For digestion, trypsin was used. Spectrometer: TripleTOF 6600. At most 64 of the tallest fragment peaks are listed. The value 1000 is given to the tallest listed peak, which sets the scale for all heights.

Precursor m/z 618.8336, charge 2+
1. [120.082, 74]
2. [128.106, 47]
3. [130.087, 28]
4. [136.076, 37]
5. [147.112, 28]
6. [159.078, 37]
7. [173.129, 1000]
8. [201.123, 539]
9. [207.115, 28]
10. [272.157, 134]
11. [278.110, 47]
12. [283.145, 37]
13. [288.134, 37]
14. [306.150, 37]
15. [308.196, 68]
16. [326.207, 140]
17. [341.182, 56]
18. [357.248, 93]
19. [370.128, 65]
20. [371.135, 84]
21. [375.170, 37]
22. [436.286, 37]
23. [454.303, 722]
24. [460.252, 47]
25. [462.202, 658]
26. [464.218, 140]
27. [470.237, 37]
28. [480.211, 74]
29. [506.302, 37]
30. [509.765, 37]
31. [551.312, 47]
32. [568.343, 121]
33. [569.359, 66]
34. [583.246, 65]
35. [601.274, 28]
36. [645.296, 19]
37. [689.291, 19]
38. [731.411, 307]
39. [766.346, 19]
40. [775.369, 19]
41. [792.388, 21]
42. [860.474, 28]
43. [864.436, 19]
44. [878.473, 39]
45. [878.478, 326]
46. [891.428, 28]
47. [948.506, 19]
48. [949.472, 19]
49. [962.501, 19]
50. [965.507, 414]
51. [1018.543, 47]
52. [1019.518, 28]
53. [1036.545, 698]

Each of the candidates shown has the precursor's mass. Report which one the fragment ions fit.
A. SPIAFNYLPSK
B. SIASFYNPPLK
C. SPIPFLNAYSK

B
Ion matches (b and y): 1 for A, 10 for B and 1 for C.

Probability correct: 99%
Peak identities: {"120.082": "imm. F", "130.087": "y1-17", "136.076": "imm. Y", "147.112": "y1", "159.078": "int. AS", "173.129": "a2", "201.123": "b2", "272.157": "b3", "308.196": "int. PPL", "341.182": "b4-18", "357.248": "y3", "454.303": "y4", "509.765": "y9-18^2+", "551.312": "y5-17", "568.343": "y5", "731.411": "y6", "766.346": "b7-17", "878.478": "y7", "965.507": "y8", "1018.543": "y9-18", "1019.518": "y9-17", "1036.545": "y9"}